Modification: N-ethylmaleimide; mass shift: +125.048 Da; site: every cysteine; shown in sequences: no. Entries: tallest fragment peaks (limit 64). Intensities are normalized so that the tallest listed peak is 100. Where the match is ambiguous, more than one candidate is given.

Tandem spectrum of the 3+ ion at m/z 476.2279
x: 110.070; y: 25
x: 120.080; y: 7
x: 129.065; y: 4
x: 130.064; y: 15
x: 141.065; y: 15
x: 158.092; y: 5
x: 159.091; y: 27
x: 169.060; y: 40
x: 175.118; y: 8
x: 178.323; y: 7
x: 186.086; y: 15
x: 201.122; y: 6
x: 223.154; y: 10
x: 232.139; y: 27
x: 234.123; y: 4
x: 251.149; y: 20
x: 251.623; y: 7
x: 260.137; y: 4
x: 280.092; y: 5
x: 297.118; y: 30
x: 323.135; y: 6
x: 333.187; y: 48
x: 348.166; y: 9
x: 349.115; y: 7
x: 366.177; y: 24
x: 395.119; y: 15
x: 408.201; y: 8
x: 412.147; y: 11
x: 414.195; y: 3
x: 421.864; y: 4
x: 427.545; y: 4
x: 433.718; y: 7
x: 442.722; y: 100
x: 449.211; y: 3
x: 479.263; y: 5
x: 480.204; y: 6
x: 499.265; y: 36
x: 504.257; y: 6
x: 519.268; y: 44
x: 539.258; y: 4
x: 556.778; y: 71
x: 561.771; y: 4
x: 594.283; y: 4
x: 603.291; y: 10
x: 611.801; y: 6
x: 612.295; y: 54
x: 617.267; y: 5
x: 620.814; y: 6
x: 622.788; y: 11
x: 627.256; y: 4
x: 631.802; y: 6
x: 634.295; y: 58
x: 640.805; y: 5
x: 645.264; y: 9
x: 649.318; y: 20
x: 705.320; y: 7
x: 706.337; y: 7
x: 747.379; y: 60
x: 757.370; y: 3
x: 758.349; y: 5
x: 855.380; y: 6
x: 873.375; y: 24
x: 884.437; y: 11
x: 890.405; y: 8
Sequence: EGQDIHIN[Deamidated]WTGR
Probability correct: 0.99
Modified residues: deamidation on N8 | Error: -1.3 ppm | Matched intensity: 77% | Observed mass: 1425.662 Da | Stretches of unproven order: G2-Q3
Peaks accounted for:
x: 110.070; y: 25; ann: immonium H
x: 120.080; y: 7; ann: n/a
x: 129.065; y: 4; ann: n/a
x: 130.064; y: 15; ann: n/a
x: 141.065; y: 15; ann: n/a
x: 158.092; y: 5; ann: y1-17
x: 159.091; y: 27; ann: immonium W
x: 169.060; y: 40; ann: b2-18
x: 175.118; y: 8; ann: y1
x: 178.323; y: 7; ann: n/a
x: 186.086; y: 15; ann: int GQ
x: 201.122; y: 6; ann: n/a
x: 223.154; y: 10; ann: int IH-28
x: 232.139; y: 27; ann: y2
x: 234.123; y: 4; ann: n/a
x: 251.149; y: 20; ann: int IH
x: 251.623; y: 7; ann: y4-17^2+
x: 260.137; y: 4; ann: y4^2+
x: 280.092; y: 5; ann: n/a
x: 297.118; y: 30; ann: b3-18
x: 323.135; y: 6; ann: n/a
x: 333.187; y: 48; ann: y3
x: 348.166; y: 9; ann: n/a
x: 349.115; y: 7; ann: n/a
x: 366.177; y: 24; ann: int DIH
x: 395.119; y: 15; ann: n/a
x: 408.201; y: 8; ann: n/a
x: 412.147; y: 11; ann: b4-18
x: 414.195; y: 3; ann: n/a
x: 421.864; y: 4; ann: n/a
x: 427.545; y: 4; ann: n/a
x: 433.718; y: 7; ann: y7-18^2+
x: 442.722; y: 100; ann: y7^2+
x: 449.211; y: 3; ann: n/a
x: 479.263; y: 5; ann: int DIHI
x: 480.204; y: 6; ann: n/a
x: 499.265; y: 36; ann: y8^2+
x: 504.257; y: 6; ann: n/a
x: 519.268; y: 44; ann: y4
x: 539.258; y: 4; ann: n/a
x: 556.778; y: 71; ann: y9^2+
x: 561.771; y: 4; ann: n/a
x: 594.283; y: 4; ann: n/a
x: 603.291; y: 10; ann: n/a
x: 611.801; y: 6; ann: y10-18^2+
x: 612.295; y: 54; ann: y10-17^2+
x: 617.267; y: 5; ann: y5-17
x: 620.814; y: 6; ann: n/a
x: 622.788; y: 11; ann: n/a
x: 627.256; y: 4; ann: n/a
x: 631.802; y: 6; ann: n/a
x: 634.295; y: 58; ann: y5
x: 640.805; y: 5; ann: y11-17^2+
x: 645.264; y: 9; ann: n/a
x: 649.318; y: 20; ann: y11^2+
x: 705.320; y: 7; ann: n/a
x: 706.337; y: 7; ann: n/a
x: 747.379; y: 60; ann: y6
x: 757.370; y: 3; ann: n/a
x: 758.349; y: 5; ann: n/a
x: 855.380; y: 6; ann: n/a
x: 873.375; y: 24; ann: n/a
x: 884.437; y: 11; ann: y7
x: 890.405; y: 8; ann: b8-18

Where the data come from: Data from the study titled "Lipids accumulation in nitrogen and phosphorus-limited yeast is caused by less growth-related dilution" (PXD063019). Organisms in this study: Yarrowia lipolytica and Rhodotorula toruloides. Recorded for this sample: strain: IFO0880; material: cells; method: label-free data-dependent acquisition, Orbitrap Fusion Lumos. The proteins had been digested by trypsin. Which fragmentation method? HCD.